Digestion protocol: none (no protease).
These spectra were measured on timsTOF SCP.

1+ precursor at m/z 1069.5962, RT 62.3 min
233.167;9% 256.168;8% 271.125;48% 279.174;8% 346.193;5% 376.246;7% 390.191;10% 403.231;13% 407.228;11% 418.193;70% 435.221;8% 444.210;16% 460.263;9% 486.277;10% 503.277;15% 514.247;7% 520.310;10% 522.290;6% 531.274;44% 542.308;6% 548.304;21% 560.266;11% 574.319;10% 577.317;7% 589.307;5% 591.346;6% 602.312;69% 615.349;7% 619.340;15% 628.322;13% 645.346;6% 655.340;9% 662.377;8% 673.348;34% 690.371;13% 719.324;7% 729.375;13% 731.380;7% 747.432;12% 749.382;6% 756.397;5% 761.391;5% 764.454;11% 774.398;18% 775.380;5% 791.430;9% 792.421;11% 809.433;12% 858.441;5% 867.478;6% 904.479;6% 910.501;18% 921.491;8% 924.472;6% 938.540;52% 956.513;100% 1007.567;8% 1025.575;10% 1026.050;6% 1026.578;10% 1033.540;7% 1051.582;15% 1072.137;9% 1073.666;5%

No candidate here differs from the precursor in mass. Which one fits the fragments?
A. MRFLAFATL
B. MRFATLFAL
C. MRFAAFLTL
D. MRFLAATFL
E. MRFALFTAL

Option D, MRFLAATFL.

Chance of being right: 99%
Fragment assignments: 256.17 internal LAA; 279.17 y2; 403.23 internal FLAA; 407.23 a3; 435.22 b3; 520.31 a4; 522.29 y5; 531.27 b4-NH3; 548.30 b4; 591.35 a5; 602.31 b5-NH3; 619.34 b5; 662.38 a6; 673.35 b6-NH3; 690.37 b6; 764.45 y7-H2O; 774.40 b7-NH3; 791.43 b7; 921.49 b8-NH3; 938.54 y8; 1051.58 prec-H2O